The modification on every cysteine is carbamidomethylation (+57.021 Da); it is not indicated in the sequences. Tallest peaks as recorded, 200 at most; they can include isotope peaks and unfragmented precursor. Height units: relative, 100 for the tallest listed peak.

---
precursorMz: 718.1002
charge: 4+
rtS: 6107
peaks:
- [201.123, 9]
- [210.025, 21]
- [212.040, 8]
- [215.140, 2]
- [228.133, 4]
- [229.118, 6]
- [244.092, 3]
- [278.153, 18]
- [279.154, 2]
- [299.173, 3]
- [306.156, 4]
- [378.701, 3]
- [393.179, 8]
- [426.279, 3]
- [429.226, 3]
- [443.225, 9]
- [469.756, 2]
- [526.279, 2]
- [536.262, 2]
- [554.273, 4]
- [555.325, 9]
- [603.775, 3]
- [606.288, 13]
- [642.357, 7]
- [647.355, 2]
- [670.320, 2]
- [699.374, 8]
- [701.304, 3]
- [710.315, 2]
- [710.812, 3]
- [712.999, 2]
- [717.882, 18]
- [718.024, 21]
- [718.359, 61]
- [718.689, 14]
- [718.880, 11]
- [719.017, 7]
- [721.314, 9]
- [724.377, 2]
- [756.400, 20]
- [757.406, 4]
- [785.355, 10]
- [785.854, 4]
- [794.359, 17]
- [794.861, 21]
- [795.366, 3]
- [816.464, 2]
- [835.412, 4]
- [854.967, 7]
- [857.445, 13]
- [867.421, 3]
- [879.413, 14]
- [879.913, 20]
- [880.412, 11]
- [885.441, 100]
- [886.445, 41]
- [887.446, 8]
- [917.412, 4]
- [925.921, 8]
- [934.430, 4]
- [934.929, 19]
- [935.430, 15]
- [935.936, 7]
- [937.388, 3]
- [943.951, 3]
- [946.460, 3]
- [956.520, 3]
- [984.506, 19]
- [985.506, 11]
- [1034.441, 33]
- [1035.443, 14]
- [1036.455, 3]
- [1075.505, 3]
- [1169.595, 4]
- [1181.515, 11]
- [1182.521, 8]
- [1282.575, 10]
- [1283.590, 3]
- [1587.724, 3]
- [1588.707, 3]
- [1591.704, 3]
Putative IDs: {"IRGVESGGEVQGLPAHTFPTDDGGVDMK": "confident"}
Elemental formula: C122H193N35O43S | Calculated monoisotopic mass: 2868.3712 Da | Error: +0.2 ppm | Matched intensity: 72% | Cleavages seen: 19 of 27 | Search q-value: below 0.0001 | Protein match: Type VI secretion system sheath protein TssC1 (tssC1, Q9I748) | Species: Pseudomonas aeruginosa | Measured neutral mass: 2868.372 Da
Assigned peaks: int VE-CO at 201.123, int VQ at 228.133, int VE at 229.118, int GGE at 244.092, y2+ at 278.153, y2+ M+1 at 279.154, int QGL at 299.173, int PAH at 306.156, b8++ at 378.701, y3+ at 393.179, b4+ at 426.279, b9++ at 443.225, int PAHTF at 554.273, b5+ at 555.325, y6+ at 606.288, b6+ at 642.357, b7+ at 699.374, y13-H2O++ at 701.304, y13++ at 710.315, y13++ M+1 at 710.812, y7+ at 721.314, b8+ at 756.400, b8+ M+1 at 757.406, y15-H2O++ at 785.355, y15-H2O++ M+1 at 785.854, y15++ at 794.359, y15++ M+1 at 794.861, y15++ M+2 at 795.366, a9+ at 857.445, b9-H2O+ at 867.421, y17++ at 879.413, y17++ M+1 at 879.913, y17++ M+2 at 880.412, b9+ at 885.441, b9+ M+1 at 886.445, b9+ M+2 at 887.446, y18-H2O++ at 934.430, y18-NH3++ at 934.929, y18-NH3++ M+1 at 935.430, y18-NH3++ M+2 at 935.936, y9+ at 937.388, a10+ at 956.520, b10+ at 984.506, b10+ M+1 at 985.506, y10+ at 1034.441, y10+ M+1 at 1035.443, b12+ at 1169.595, y11+ at 1181.515, y11+ M+1 at 1182.521, y12+ at 1282.575, y15+ at 1587.724

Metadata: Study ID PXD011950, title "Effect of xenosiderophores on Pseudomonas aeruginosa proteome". Source organism: Pseudomonas aeruginosa PAO1. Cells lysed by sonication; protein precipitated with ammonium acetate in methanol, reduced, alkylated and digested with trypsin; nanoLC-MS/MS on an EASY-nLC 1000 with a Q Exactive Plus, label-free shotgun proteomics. Experimental condition: strain: PAO1; material: cell lysate; medium: iron-starvation medium. Enzymatic digestion was performed using trypsin.